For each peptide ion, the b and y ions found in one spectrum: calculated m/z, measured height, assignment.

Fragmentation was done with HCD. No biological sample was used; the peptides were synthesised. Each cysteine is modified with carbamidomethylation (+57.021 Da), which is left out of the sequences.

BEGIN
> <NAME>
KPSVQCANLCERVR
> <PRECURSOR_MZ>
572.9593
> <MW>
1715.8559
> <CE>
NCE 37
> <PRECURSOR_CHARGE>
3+
# Product m/z	I(rel) (%)	assignment
157.097	8.2	b3²⁺
175.119	35.9	y1
226.155	11.7	b2
274.187	5.1	y2
430.288	5.5	y3
509.267	7.4	y8²⁺
589.282	12.3	y9²⁺
653.311	19.9	y10²⁺
702.845	25.2	y11²⁺
722.345	3.1	b12²⁺
746.361	61.3	y12²⁺
794.888	100.0	y13²⁺
946.489	3.5	y7
998.509	5.2	b9
1017.526	4.0	y8
END

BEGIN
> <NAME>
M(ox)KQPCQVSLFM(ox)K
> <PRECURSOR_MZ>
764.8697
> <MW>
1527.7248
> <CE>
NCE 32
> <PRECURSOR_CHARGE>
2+
# Product m/z	I(rel) (%)	assignment
147.113	14.3	y1
276.138	94.2	b2
294.148	20.4	y2
404.196	84.5	b3
441.217	21.3	y3
554.301	11.3	y4
563.275	7.5	y9²⁺
618.299	17.3	b10²⁺
641.333	37.2	y5
740.401	7.2	y6
1125.543	100.0	y9
1235.591	9.4	b10
1253.602	11.0	y10
END

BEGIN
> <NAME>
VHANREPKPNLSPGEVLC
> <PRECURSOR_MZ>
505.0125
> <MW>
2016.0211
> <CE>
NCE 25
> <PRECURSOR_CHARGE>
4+
# Product m/z	I(rel) (%)	assignment
179.048	100.0	y1
237.135	8.8	b2
292.133	26.3	y2
480.928	3.4	b13³⁺
499.936	4.8	b14³⁺
542.950	35.1	b15³⁺
575.973	14.5	b16³⁺
628.847	7.7	b11²⁺
672.363	20.4	b12²⁺
707.358	5.2	b6
749.400	8.4	b14²⁺
813.921	91.3	b15²⁺
855.436	5.3	y15²⁺
863.455	65.7	b16²⁺
END

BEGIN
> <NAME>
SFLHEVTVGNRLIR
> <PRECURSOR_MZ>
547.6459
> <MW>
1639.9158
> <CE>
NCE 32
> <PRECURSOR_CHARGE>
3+
# Product m/z	I(rel) (%)	assignment
175.119	27.2	y1
235.108	26.0	b2
288.203	6.2	y2
401.287	3.3	y3
414.264	2.0	y7²⁺
464.788	7.9	y8²⁺
485.251	3.2	b4
514.322	31.3	y9²⁺
578.844	76.4	y10²⁺
614.293	6.5	b5
647.373	100.0	y11²⁺
677.367	2.6	b12²⁺
703.915	47.3	y12²⁺
713.362	4.8	b6
777.449	3.4	y13²⁺
END

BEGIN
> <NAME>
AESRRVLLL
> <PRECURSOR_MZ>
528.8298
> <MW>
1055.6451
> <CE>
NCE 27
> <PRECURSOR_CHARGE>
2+
# Product m/z	I(rel) (%)	assignment
132.102	4.4	y1
201.087	2.8	b2
245.186	8.8	y2
300.664	3.1	b5²⁺
350.198	2.1	b6²⁺
406.741	4.1	b7²⁺
428.790	100.0	y7²⁺
463.283	12.8	b8²⁺
END

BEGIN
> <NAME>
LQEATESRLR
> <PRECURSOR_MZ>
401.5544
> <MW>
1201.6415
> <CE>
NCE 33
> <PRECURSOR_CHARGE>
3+
# Product m/z	I(rel) (%)	assignment
175.119	30.3	y1
242.150	10.6	b2
266.172	24.2	y4²⁺
288.203	4.3	y2
381.217	12.9	y6²⁺
416.735	47.2	y7²⁺
458.230	3.7	b8²⁺
481.257	100.0	y8²⁺
545.286	55.3	y9²⁺
761.426	3.8	y6
END

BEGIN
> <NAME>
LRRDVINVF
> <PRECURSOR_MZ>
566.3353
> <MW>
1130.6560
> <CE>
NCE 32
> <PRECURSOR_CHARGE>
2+
# Product m/z	I(rel) (%)	assignment
166.086	22.1	y1
265.155	12.8	y2
270.192	2.6	b2
271.164	34.5	b4²⁺
320.698	11.4	b5²⁺
377.240	12.0	b6²⁺
379.198	3.0	y3
434.262	100.0	b7²⁺
483.796	36.9	b8²⁺
509.793	4.3	y8²⁺
541.320	11.5	b4
591.350	1.6	y5
640.389	3.2	b5
753.473	2.1	b6
862.478	4.0	y7
867.516	4.6	b7
END

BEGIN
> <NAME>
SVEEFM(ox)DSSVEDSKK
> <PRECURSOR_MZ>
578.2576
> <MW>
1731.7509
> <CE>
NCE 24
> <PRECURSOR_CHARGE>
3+
# Product m/z	I(rel) (%)	assignment
147.113	0.8	y1
181.624	0.1	y3²⁺
187.108	22.4	b2
239.137	0.1	y4²⁺
275.208	0.2	y2
303.658	0.2	y5²⁺
316.150	2.6	b3
353.193	0.4	y6²⁺
362.240	1.4	y3
396.709	0.3	y7²⁺
440.225	0.9	y8²⁺
445.193	0.9	b4
477.267	1.4	y4
497.738	1.3	y9²⁺
571.256	3.9	y10²⁺
592.261	0.4	b5
606.309	2.4	y5
644.790	14.0	y11²⁺
705.378	1.3	y6
709.311	14.5	y12²⁺
739.297	0.1	b6
773.833	100.0	y13²⁺
792.410	2.1	y7
823.367	1.3	y14²⁺
854.324	0.3	b7
879.442	1.7	y8
994.469	2.0	y9
1028.388	0.2	b9
1141.504	0.6	y10
1288.573	0.3	y11
END